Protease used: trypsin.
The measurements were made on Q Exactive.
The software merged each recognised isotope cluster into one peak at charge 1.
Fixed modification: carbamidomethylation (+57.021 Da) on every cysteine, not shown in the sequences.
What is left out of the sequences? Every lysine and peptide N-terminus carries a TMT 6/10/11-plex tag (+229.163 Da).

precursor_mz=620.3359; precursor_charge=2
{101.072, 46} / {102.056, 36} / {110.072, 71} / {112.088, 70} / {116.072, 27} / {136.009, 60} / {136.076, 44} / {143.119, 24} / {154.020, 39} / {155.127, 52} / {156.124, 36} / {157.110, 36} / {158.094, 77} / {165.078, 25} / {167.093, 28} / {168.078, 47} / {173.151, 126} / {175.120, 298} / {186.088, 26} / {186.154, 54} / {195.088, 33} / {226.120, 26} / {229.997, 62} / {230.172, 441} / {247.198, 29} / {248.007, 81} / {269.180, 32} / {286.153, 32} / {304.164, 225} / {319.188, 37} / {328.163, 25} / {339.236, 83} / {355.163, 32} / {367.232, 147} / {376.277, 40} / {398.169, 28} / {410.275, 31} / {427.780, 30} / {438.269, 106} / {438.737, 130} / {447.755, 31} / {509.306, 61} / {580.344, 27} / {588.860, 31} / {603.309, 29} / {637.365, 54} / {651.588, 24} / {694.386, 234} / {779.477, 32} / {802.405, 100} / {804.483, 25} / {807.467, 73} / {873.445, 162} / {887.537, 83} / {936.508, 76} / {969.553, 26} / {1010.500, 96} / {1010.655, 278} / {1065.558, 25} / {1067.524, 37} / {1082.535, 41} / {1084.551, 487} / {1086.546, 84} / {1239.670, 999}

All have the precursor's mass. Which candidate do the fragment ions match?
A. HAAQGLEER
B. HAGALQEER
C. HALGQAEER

Selected: A, HAAQGLEER. Number of matched b and y ions: 14 for A, 9 for B and 9 for C.

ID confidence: confident, 99%
Fragment ions: 175.120 -> y1; 304.164 -> y2; 603.309 -> y5; 802.405 -> y7; 873.445 -> y8; 367.232 -> b1; 438.269 -> b2; 509.306 -> b3; 637.365 -> b4; 319.188 -> b4^2+; 694.386 -> b5; 807.467 -> b6; 936.508 -> b7; 1065.558 -> b8; 157.110 -> y1-H2O; 158.094 -> y1-NH3; 286.153 -> y2-H2O; 339.236 -> a1; 410.275 -> a2; 779.477 -> a6; 1239.670 -> precursor; 328.163 -> internal-AAQG; 101.072 -> imm. Q; 102.056 -> imm. E; 110.072 -> imm. H; 112.088 -> imm. R-NH3; 230.172 -> intact tag